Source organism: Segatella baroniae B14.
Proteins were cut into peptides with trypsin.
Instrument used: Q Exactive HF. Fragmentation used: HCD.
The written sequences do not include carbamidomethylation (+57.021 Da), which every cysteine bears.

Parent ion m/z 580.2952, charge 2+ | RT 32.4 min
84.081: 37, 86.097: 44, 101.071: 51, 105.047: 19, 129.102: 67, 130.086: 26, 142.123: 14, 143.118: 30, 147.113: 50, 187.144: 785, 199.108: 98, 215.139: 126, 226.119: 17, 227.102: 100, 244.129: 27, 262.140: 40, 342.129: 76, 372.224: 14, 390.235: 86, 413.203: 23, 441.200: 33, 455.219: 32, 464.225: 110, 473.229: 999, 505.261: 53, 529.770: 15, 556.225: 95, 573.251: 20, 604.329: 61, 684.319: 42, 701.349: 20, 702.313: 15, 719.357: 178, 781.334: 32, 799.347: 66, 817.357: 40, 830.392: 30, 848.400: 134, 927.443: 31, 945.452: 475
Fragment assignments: 84.081 (K-NH3 immonium), 86.097 (L/I immonium), 129.102 (y1-H2O), 130.086 (y1-NH3), 147.113 (y1), 187.144 (a2), 199.108 (PE-CO internal), 215.139 (b2), 227.102 (PE internal), 244.129 (y2-H2O), 262.140 (y2), 342.129 (PED internal), 372.224 (y3-H2O), 390.235 (y3), 441.200 (PEDV internal), 464.225 (y8-H2O²⁺), 473.229 (y8²⁺), 505.261 (y4), 529.770 (y9²⁺), 556.225 (PEDVD internal), 604.329 (y5), 684.319 (PEDVDK internal), 701.349 (y6-H2O), 719.357 (y6), 830.392 (y7-H2O), 848.400 (y7), 927.443 (y8-H2O), 945.452 (y8)
Shortlist:
1) TLPEDVDKDK 99%
Mods: none
Calculated monoisotopic mass: 1158.5768 Da
Mass error: -0.8 ppm
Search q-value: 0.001
Protein's organism: Segatella baroniae
Termini: one end was not made by the enzyme
Order not fixed by the main ion series: none